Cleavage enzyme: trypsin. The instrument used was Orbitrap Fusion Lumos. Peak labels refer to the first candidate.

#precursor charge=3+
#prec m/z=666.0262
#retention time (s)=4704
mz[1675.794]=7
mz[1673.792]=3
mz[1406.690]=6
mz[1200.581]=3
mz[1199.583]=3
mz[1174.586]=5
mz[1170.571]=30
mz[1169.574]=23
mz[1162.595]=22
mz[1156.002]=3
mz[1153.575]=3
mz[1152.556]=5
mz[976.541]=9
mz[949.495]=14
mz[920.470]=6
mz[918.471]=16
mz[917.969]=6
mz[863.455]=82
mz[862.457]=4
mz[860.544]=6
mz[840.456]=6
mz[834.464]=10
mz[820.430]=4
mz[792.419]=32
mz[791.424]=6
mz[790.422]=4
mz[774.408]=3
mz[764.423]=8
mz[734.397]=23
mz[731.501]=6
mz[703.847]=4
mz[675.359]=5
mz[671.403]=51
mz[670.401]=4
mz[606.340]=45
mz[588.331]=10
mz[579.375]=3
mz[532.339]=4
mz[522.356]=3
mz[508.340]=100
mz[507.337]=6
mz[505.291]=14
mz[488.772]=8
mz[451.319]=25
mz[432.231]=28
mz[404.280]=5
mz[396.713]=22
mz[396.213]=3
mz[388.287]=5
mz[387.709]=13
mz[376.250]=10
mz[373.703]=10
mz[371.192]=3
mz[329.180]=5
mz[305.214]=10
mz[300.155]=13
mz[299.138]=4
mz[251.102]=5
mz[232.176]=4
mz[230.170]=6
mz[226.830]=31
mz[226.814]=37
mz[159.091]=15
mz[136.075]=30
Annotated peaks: 508.340 [y2]; 863.455 [b5]; 671.403 [y3]; 606.340 [b3]; 792.419 [b4]; 136.075 [imm(Y)]; 451.319 [y1]; 1162.595 [b8]; 159.091 [imm(W)]; 505.291 [b2]; 949.495 [y5]; 300.155 [internal LAD]; 305.214 [tag ion]; 834.464 [y4]; 376.250 [b1]; 588.331 [b3-H2O]; 976.541 [b6]; 764.423 [a4]; 774.408 [b4-H2O]; 371.192 [internal ALAD]
Match: [TMTpro]-AETWALADYYGK[TMTpro]
Probability correct: 0.99
Chemical formula: C81[13C]14H140N16[15N]4O26
Precursor error: -1.6 ppm
Matched intensity: 56%
Bond coverage: 11 of 11
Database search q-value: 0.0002